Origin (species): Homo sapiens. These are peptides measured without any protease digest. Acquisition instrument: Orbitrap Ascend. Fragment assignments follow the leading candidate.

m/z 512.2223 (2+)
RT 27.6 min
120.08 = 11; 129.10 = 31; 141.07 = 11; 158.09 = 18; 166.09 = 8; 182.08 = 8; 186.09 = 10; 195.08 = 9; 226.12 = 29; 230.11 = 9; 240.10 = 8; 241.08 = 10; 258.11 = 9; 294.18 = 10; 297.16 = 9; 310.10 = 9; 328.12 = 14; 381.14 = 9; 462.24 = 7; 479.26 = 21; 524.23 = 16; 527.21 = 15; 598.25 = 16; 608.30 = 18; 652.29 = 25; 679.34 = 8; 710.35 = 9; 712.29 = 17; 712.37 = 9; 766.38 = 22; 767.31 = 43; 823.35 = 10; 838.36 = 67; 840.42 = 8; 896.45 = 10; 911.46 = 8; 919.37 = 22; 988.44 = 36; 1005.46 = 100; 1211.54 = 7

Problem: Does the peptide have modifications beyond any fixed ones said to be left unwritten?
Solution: Negative.

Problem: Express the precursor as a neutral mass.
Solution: 1022.430 Da, the result of (m/z minus 1.00728) times 2.

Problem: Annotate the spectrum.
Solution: 524.23 y4; 652.29 y5 +Q; 767.31 y6 +D; 838.36 y7 +A; 186.09 b2 +NA; 240.10 b3-NH3; 158.09 a2

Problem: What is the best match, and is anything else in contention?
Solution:
  NAADQSRMM (very strong, 99%)
Likely also present: QESAEANKF, 2+, precursor 512.24. Ions: 166.09 y1; 258.11 b2; 294.18 y2; 479.26 y4; 608.30 y5; 679.34 y6; 766.38 y7